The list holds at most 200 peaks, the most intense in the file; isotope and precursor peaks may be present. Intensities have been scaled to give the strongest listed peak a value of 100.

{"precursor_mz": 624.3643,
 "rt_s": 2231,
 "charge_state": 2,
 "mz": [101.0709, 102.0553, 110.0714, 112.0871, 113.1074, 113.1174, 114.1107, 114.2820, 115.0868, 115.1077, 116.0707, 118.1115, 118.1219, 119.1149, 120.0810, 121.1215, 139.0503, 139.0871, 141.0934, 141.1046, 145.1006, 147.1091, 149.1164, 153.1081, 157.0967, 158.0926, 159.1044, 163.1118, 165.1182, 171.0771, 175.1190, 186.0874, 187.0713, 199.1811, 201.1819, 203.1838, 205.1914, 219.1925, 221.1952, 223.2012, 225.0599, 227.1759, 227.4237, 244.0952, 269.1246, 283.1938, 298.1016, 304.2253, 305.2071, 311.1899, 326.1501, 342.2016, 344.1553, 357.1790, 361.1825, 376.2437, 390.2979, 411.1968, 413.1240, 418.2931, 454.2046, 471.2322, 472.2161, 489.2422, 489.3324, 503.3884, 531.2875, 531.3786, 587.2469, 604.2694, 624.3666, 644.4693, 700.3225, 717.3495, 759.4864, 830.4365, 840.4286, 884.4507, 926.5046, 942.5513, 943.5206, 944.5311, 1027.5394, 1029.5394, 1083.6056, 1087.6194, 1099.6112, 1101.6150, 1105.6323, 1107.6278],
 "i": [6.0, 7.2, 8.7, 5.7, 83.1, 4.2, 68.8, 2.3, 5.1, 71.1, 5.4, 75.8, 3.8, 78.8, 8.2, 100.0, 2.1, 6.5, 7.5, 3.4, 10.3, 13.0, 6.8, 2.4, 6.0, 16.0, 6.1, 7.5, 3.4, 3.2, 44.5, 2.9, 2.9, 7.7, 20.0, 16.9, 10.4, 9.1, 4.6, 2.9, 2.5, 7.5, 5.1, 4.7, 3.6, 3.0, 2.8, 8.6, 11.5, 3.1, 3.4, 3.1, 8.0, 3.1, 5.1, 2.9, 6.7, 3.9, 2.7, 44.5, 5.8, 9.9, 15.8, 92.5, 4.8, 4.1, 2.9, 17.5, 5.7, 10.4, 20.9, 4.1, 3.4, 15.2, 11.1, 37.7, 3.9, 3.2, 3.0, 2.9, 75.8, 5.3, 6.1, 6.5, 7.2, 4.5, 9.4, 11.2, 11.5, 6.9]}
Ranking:
- [+304.2054]-LLLDQGER | firm, 99%
Modifications: an iTRAQ 8-plex tag on the N-terminus; Theoretical neutral mass: 1246.7188 Da; Precursor error: -3.8 ppm; Explained intensity: 69%; Bond coverage: 6 of 7; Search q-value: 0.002; Observed mass: 1246.714 Da; Stretches of unproven order: G6-E7
Annotation: [(121.1215, "reporter ion"), (489.2422, "y4"), (113.1074, "reporter ion"), (119.1149, "reporter ion"), (118.1115, "reporter ion"), (115.1077, "reporter ion"), (114.1107, "reporter ion"), (175.1190, "y1"), (418.2931, "b1"), (830.4365, "y7"), (624.3666, "prec^2"), (531.3786, "b2"), (158.0926, "y1-NH3"), (472.2161, "y4-NH3"), (717.3495, "y6"), (759.4864, "b4"), (604.2694, "y5"), (471.2322, "y4-H2O"), (344.1553, "y3-NH3"), (199.1811, "int. LL-CO"), (227.1759, "int. LL"), (102.0553, "immonium E"), (390.2979, "a1"), (101.0709, "immonium Q"), (112.0871, "immonium R-NH3"), (587.2469, "y5-NH3"), (361.1825, "y3"), (113.1174, "reporter ion"), (503.3884, "a2"), (644.4693, "b3"), (118.1219, "reporter ion"), (700.3225, "y6-NH3"), (357.1790, "int. LDQ"), (342.2016, "int. LLD"), (187.0713, "int. GE"), (186.0874, "int. QG")]

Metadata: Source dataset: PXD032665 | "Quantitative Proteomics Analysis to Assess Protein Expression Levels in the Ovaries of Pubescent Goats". Organism(s): Capra hircus. Sample conditions: strain: Anhui white goat; material: ovary; itraq mix: prepubertal and pubertal ovaries. Digestion: trypsin. The measurements were made on Q Exactive HF.